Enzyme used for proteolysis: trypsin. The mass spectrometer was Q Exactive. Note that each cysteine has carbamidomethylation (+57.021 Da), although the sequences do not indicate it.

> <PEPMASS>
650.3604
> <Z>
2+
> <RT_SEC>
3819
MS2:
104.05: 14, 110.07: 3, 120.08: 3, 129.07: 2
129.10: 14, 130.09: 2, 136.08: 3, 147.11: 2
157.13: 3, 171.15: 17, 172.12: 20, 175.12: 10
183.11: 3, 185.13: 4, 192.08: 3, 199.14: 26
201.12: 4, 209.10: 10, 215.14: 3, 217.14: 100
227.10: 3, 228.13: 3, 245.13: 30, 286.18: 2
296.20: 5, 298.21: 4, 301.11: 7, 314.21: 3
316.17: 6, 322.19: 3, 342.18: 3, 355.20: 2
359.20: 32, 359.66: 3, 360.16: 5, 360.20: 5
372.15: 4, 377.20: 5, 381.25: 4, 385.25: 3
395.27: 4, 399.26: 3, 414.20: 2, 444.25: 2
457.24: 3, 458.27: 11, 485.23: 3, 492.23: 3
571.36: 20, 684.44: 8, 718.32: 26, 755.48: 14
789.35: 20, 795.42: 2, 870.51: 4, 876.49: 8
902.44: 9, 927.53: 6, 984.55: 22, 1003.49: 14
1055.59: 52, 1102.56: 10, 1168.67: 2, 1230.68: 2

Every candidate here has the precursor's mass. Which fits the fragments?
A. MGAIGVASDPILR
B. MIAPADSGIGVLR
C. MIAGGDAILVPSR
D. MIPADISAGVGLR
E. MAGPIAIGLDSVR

C, peptide MIAGGDAILVPSR. Count the b and y ions that match: 4 for A, 7 for B, 13 for C, 6 for D and 2 for E.

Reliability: 0.99
Fragment assignments: 104.05: M immonium; 129.07: internal AG; 157.13: internal IA-CO; 175.12: y_1; 185.13: internal IA; 217.14: a_2; 245.13: b_2; 301.11: internal AGGD; 316.17: b_3; 342.18: y_3-NH3; 359.20: y_3; 458.27: y_4; 571.36: y_5; 684.44: y_6; 755.48: y_7; 870.51: y_8; 927.53: y_9; 984.55: y_10; 1055.59: y_11; 1168.67: y_12
Probably mixed in: VVVTLAPEDMAR (2+, m/z 650.85): 199.14: b_2; 298.21: b_3; 377.20: y_3; 399.26: b_4; 492.23: y_4; 718.32: y_6; 789.35: y_7; 902.44: y_8; 1003.49: y_9; 1102.56: y_10